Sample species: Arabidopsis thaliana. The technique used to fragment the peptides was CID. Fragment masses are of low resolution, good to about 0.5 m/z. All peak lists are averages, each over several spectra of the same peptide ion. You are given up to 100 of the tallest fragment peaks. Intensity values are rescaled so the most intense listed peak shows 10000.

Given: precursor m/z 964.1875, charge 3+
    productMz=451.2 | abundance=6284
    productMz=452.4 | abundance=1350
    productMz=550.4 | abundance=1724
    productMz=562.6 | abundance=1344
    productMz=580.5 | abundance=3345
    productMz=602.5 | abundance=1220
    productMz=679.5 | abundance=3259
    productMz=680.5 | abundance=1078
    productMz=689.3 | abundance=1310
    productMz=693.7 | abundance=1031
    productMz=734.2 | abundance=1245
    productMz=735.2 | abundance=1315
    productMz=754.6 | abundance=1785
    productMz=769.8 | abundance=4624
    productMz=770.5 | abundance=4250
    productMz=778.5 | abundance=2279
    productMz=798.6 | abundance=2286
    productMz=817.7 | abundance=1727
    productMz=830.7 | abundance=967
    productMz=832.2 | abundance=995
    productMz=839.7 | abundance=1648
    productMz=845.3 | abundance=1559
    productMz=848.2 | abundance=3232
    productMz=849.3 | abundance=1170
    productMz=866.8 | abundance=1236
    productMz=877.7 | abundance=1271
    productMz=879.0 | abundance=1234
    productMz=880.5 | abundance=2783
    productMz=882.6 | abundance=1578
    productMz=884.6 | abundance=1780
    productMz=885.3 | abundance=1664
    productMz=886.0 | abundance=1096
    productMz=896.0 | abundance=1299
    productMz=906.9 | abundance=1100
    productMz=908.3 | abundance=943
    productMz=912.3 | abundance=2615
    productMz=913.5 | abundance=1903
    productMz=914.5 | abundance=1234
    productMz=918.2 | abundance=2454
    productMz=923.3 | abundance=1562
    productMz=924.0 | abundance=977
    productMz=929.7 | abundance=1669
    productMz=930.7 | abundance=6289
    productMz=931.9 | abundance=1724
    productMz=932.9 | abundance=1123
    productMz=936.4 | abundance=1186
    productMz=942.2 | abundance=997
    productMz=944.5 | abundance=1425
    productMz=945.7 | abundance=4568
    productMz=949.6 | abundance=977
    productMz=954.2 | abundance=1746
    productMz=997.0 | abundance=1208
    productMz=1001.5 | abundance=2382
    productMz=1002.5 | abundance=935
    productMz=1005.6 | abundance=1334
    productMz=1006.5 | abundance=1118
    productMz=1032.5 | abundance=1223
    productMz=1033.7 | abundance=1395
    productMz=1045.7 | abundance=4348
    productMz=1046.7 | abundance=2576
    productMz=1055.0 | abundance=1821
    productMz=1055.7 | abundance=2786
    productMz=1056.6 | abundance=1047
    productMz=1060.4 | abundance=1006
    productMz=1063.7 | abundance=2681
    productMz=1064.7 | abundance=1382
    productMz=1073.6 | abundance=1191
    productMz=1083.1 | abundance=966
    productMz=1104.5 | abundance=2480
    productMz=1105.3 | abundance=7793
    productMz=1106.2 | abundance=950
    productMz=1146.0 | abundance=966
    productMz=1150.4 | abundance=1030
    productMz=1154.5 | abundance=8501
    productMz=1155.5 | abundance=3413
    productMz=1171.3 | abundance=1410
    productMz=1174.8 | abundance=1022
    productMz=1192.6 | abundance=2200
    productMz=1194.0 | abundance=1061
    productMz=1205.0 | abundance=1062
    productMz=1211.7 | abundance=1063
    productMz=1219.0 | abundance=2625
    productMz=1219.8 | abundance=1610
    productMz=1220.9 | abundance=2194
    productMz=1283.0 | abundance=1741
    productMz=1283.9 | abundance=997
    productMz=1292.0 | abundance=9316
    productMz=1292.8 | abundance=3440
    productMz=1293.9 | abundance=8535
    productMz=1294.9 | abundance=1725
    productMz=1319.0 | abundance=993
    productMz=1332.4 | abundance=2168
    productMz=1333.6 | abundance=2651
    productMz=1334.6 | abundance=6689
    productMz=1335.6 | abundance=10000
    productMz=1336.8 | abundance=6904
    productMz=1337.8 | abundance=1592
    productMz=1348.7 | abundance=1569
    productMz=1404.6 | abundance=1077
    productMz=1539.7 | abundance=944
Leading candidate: (+304.21)-ALSQIIDPDFGTDIVSC(+57.02)GFVK(+304.21) (prob. 0.90)
Mods: an iTRAQ 8-plex tag on the N-terminus, carbamidomethylation on C17 and an iTRAQ 8-plex tag on K21
Elemental formula: C116[13C]14H208N30[15N]2O39S
Theoretical neutral mass: 2889.5408 Da
Bond coverage: 8 of 20
From protein: Fe-S cluster assembly factor HCF101, chloroplastic (HCF101, Q6STH5)
Organism: Arabidopsis thaliana
Stretches of unproven order: A1-I6, P8-D13, S16-C17, G18-F19
Ion assignments:
y1: 451.2
y1 M+1: 452.4
y2: 550.4
y3-18: 679.5
y3-18 M+1: 680.5
y4: 754.6
y12^2 or b5: 817.7
b13^2: 839.7
b14^2: 896.0
b6: 930.7
b6 M+1: 931.9
b15^2: 945.7
y6: 1001.5
y6 M+1: 1002.5
b7: 1045.7
b7 M+1: 1046.7
b19^2: 1171.3
b20^2: 1220.9